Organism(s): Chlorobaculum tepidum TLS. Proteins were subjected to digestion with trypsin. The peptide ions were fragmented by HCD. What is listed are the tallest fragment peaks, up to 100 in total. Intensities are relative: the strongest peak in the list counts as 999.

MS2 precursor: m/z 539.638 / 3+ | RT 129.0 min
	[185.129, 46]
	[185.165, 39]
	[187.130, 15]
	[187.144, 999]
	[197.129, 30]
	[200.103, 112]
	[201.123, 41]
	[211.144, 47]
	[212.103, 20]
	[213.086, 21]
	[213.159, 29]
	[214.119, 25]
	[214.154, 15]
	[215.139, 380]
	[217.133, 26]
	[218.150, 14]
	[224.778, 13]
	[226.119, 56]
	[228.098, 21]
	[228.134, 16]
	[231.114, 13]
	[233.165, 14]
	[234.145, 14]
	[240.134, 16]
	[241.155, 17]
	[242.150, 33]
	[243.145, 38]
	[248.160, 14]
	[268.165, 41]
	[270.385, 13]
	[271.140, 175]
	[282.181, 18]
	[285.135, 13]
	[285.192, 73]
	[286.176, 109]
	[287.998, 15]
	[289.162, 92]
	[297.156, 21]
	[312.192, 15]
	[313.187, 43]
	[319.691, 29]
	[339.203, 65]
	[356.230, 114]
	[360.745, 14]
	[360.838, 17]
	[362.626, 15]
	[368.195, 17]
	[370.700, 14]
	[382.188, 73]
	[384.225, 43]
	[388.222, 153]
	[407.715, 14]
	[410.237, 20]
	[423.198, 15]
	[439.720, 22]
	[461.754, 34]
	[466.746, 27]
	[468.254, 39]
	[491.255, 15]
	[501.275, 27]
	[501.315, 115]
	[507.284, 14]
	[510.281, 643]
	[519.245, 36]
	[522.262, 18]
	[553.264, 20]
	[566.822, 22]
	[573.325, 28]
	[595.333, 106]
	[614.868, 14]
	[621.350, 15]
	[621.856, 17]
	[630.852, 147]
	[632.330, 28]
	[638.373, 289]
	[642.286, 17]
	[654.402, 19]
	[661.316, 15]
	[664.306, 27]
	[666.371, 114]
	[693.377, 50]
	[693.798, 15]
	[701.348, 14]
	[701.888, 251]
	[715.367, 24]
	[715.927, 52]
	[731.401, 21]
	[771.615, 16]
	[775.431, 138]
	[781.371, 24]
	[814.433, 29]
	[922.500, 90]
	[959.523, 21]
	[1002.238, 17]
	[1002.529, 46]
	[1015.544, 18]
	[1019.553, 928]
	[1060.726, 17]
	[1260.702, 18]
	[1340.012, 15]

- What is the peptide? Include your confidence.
  - TLAAAGIPFHHLVGGR (secure, 99%)

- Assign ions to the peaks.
  289.162 [y3] | 501.315 [y5] | 638.373 [y6] | 319.691 [y6(2+)] | 775.431 [y7] | 388.222 [y7(2+)] | 922.500 [y8] | 461.754 [y8(2+)] | 1019.553 [y9] | 510.281 [y9(2+)] | 566.822 [y10(2+)] | 595.333 [y11(2+)] | 1260.702 [y12] | 630.852 [y12(2+)] | 666.371 [y13(2+)] | 701.888 [y14(2+)] | 215.139 [b2] | 286.176 [b3] | 621.350 [y6-17] | 1002.529 [y9-17] | 197.129 [b2-18] | 268.165 [b3-18] | 339.203 [b4-18] | 410.237 [b5-18] | 187.144 [a2] | 185.129 [int LA] | 185.165 [int LV-28] | 200.103 [int AAG] | 211.144 [int IP] | 213.159 [int LV] | 214.119 [int AAA] | 242.150 [int AGI] | 271.140 [int AAAG] | 285.135 [int FH] | 313.187 [int AAGI] | 382.188 [int PFH] | 519.245 [int PFHH] | 632.330 [int PFHHL] | 731.401 [int PFHHLV]

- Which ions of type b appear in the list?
  b2 and b3.

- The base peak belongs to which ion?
  m/z 187.144 corresponds to a2, i.e. the first 2 residues (TL), charge 1+, minus CO.